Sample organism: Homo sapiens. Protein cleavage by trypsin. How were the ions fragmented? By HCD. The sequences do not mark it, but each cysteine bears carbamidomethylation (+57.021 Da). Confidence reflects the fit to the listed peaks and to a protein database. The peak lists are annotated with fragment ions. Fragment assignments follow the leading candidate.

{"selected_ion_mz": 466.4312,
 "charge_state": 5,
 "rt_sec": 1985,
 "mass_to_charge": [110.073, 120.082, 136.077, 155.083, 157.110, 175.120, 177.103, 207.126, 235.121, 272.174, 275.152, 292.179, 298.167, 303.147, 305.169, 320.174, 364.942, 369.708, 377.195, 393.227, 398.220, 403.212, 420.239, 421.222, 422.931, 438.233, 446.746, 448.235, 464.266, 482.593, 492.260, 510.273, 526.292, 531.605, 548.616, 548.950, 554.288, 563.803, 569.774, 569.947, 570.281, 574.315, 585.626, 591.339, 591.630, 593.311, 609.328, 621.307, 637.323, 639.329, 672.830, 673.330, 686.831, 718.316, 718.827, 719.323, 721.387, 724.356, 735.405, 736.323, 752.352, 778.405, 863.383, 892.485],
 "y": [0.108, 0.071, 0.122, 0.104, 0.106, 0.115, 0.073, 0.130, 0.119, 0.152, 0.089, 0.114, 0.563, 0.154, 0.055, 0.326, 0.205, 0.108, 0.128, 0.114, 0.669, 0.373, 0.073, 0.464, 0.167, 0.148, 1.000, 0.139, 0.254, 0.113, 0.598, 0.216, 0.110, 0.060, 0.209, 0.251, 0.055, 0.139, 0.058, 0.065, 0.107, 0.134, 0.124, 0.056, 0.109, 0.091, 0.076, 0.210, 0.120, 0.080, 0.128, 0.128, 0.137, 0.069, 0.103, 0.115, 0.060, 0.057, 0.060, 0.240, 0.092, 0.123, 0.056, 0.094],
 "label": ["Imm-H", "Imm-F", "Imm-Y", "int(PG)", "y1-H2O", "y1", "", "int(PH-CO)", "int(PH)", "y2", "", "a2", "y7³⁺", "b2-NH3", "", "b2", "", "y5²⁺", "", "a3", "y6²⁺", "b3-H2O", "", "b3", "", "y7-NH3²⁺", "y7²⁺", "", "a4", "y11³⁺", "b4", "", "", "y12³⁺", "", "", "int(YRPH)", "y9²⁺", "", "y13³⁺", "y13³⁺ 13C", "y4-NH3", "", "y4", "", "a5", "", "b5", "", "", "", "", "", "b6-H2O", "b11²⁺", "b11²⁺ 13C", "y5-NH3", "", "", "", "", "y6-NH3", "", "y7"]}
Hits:
1) RYTAEDM(+15.99)YRPHPGFYRPR [confident]
Matched intensity: 70% | Precursor neutral mass: 2327.120 Da | Stretches of unproven order: R1-Y2, Y8-R9, P10-H11, Y15-R16